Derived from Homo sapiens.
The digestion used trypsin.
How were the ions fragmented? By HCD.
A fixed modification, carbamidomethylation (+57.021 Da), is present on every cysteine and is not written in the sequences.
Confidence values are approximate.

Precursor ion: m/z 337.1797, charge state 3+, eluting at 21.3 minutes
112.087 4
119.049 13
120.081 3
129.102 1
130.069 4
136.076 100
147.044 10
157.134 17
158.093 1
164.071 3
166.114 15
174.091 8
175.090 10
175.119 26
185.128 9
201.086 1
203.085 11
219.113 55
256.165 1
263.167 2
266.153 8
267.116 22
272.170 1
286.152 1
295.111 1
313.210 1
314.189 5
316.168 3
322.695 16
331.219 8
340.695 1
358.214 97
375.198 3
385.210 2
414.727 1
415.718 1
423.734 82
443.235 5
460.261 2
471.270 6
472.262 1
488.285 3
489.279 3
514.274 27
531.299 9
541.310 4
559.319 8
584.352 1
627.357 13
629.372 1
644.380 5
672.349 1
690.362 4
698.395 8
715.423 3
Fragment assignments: 175.12 (y1 +R), 331.22 (y2 +R), 166.11 (y2(2+)), 460.26 (y3 +E), 531.30 (y4 +A), 266.15 (y4(2+)), 644.38 (y5 +L), 322.70 (y5(2+)), 715.42 (y6 +A), 358.21 (y6(2+)), 423.73 (y7(2+) +M), 295.11 (b2 +YM), 158.09 (y1-17), 313.21 (y2-18), 443.24 (y3-17), 514.27 (y4-17), 627.36 (y5-17), 698.40 (y6-17), 414.73 (y7-18(2+)), 267.12 (a2), 157.13 (internal-AL-28), 175.09 (internal-MA-28), 185.13 (internal-AL), 201.09 (internal-AE), 203.09 (internal-MA), 256.17 (internal-ALA), 286.15 (internal-ER), 316.17 (internal-MAL), 385.21 (internal-ALAE), 112.09 (imm(R-17)), 136.08 (imm(Y))
Match: YMALAERR - high, 99%
Chemical formula: C43H72N14O12S; Explained intensity: 78%; Backbone bonds with an ion: 7 of 7; Taxon: Homo sapiens; Measured neutral mass: 1008.517 Da; Residues the ladder does not order: none